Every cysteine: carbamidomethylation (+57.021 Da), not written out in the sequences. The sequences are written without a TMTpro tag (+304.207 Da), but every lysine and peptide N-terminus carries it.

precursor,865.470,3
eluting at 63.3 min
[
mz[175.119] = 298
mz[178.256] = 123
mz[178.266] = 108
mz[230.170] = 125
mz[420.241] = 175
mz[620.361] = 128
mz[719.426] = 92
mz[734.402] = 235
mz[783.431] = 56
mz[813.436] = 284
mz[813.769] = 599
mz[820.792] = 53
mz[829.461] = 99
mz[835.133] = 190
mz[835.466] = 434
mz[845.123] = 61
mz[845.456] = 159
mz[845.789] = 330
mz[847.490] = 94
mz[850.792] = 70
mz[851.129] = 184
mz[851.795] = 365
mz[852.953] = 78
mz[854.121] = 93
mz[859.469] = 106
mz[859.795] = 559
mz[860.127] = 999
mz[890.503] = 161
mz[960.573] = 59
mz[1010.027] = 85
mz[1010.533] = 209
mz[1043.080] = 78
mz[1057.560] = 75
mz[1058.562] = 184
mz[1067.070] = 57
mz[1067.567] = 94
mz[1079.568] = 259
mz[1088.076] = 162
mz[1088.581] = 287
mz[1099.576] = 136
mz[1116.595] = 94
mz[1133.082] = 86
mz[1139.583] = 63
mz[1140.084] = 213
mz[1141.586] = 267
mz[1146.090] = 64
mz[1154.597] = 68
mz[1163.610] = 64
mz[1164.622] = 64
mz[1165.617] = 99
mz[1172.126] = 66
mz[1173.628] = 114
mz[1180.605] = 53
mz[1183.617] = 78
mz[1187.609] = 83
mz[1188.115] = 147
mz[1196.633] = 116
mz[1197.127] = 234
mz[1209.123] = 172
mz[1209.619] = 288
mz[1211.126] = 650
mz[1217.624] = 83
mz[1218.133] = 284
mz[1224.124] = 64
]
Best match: DSIVQLCTTRPERPMAFLR
Match probability: 0.99
Close rivals: n/a
Modified residues: only the fixed ones; Calculated monoisotopic mass: 2593.3793 Da; Intensity explained: 35%; Order taken from the database: S2-I3, C7-R10, P11-E12, P14-L18
Fragment matches: 860.127 prec-NH3+++ 13C, 859.795 prec-NH3+++, 175.119 y(1)+, 1088.581 y(18)++ 13C, 1079.568 y(18)-NH3++, 734.402 y(6)+, 420.241 b(1)+, 1088.076 y(18)++, 890.503 y(7)+, 1099.576 y(9)-NH3+, 620.361 b(3)+, 859.469 prec-H2O+++, 829.461 b(5)-H2O+, 847.490 b(5)+, 1116.595 y(9)+, 719.426 b(4)+, 852.953 b(12)++, 960.573 b(6)+

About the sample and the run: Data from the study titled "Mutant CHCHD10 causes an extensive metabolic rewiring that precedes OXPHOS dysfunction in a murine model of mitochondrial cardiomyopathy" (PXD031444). The sample was sourced from Mus musculus. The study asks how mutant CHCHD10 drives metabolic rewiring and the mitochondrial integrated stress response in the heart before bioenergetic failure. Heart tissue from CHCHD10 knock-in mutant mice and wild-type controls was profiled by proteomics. Experimental condition: material: heart. Enzyme: trypsin. Fragmentation was carried out by HCD, with Orbitrap Fusion Lumos as the instrument.